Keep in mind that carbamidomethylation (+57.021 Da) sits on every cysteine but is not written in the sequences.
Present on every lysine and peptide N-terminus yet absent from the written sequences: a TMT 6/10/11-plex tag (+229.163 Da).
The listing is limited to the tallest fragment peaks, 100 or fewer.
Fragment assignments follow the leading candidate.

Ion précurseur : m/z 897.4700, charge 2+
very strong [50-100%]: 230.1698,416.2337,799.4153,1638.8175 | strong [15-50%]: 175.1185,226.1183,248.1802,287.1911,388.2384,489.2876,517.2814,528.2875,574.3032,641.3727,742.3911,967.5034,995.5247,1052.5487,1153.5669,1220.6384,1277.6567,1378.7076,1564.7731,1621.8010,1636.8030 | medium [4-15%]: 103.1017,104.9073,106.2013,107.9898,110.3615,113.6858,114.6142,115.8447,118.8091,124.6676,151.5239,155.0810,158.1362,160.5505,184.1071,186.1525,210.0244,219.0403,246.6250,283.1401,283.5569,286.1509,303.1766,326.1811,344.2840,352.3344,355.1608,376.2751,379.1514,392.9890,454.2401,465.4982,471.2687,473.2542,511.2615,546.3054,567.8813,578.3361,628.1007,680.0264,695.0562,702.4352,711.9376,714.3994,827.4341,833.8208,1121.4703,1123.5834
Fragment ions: no ion series assigned
Proposed sequence: unidentified

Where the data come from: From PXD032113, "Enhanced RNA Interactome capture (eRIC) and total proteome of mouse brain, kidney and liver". The sample was taken from Mus musculus. Sample conditions: strain: C57BL/6J; genotype: wild type. Protease used: trypsin. The instrument used was Orbitrap Fusion Lumos.